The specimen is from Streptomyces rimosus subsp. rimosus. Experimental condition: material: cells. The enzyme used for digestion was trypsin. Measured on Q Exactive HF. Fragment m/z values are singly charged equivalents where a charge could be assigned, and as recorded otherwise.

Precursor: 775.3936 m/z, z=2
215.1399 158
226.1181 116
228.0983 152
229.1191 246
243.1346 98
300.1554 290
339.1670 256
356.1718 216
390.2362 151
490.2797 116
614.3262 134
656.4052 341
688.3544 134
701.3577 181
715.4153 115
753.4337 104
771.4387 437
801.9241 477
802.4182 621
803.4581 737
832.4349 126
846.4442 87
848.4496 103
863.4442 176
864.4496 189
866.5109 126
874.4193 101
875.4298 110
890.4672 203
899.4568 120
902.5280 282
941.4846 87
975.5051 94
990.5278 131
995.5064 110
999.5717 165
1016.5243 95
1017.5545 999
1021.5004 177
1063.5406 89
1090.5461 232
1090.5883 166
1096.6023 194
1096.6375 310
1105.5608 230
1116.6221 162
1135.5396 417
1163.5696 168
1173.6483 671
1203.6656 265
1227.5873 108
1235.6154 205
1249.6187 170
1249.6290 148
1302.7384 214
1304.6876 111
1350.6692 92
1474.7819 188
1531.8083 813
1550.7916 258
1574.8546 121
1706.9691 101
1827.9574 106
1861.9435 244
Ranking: {"ASSMGVDVFPVWVR": "90%"}
PTMs: none
Formula: C71H108N18O19S
Monoisotopic mass: 1548.7759 Da
Precursor mass error: -2.1 ppm
Intensity explained: 22%
Cleavages seen: 6 of 13
Fragment matches:
215.1399 158 = ?
226.1181 116 = ?
228.0983 152 = b3-H2O
229.1191 246 = ?
243.1346 98 = ?
300.1554 290 = ?
339.1670 256 = ?
356.1718 216 = ?
390.2362 151 = ?
490.2797 116 = ?
614.3262 134 = ?
656.4052 341 = ?
688.3544 134 = ?
701.3577 181 = ?
715.4153 115 = ?
753.4337 104 = ?
771.4387 437 = ?
801.9241 477 = ?
802.4182 621 = ?
803.4581 737 = y6
832.4349 126 = ?
846.4442 87 = ?
848.4496 103 = ?
863.4442 176 = ?
864.4496 189 = ?
866.5109 126 = ?
874.4193 101 = ?
875.4298 110 = ?
890.4672 203 = ?
899.4568 120 = ?
902.5280 282 = y7
941.4846 87 = ?
975.5051 94 = ?
990.5278 131 = ?
995.5064 110 = ?
999.5717 165 = ?
1016.5243 95 = ?
1017.5545 999 = y8
1021.5004 177 = ?
1063.5406 89 = ?
1090.5461 232 = ?
1090.5883 166 = ?
1096.6023 194 = ?
1096.6375 310 = ?
1105.5608 230 = ?
1116.6221 162 = y9
1135.5396 417 = ?
1163.5696 168 = ?
1173.6483 671 = y10
1203.6656 265 = ?
1227.5873 108 = ?
1235.6154 205 = ?
1249.6187 170 = ?
1249.6290 148 = ?
1302.7384 214 = ?
1304.6876 111 = y11
1350.6692 92 = ?
1474.7819 188 = ?
1531.8083 813 = ?
1550.7916 258 = ?
1574.8546 121 = ?
1706.9691 101 = ?
1827.9574 106 = ?
1861.9435 244 = ?